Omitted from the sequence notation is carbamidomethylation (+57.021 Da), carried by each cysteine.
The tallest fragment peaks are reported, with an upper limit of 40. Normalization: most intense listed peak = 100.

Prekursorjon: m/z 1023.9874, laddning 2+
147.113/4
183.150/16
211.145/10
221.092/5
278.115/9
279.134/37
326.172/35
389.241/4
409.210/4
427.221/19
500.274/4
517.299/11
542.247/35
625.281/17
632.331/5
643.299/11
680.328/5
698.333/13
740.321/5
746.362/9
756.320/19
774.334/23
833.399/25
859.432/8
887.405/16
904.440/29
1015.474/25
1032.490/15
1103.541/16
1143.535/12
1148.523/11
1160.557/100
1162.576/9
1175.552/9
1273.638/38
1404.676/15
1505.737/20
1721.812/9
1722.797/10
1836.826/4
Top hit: PLDTDTMIGAQASNDQLEK (99%)
Modified residues: none
Formula: C84H139N23O34S
Share of listed intensity explained: 82%
Bond coverage: 16 of 18
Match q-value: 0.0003
Observed mass: 2045.960 Da
Residues the ladder does not order: P1-L2, L17-E18
Explained peaks: {"y11+": 1160.56, "y12+": 1273.64, "b5+": 542.25, "b3+": 326.17, "y8+": 904.44, "y7+": 833.40, "b10+": 1015.47, "b7+": 774.33, "y14+": 1505.74, "b7-H2O+": 756.32, "b4+": 427.22, "b6-H2O+": 625.28, "a2+": 183.15, "y10+": 1103.54, "b8+": 887.41, "y9+": 1032.49, "y13+": 1404.68, "b11+": 1143.54, "b6+": 643.30, "y4+": 517.30, "b2+": 211.15, "y6+": 746.36, "y16+": 1721.81, "y5+": 632.33, "y4-NH3+": 500.27, "y3+": 389.24, "b4-H2O+": 409.21, "y1+": 147.11, "y17+": 1836.83}

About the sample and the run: For digestion, trypsin was used. Run on Q Exactive, fragmented with HCD.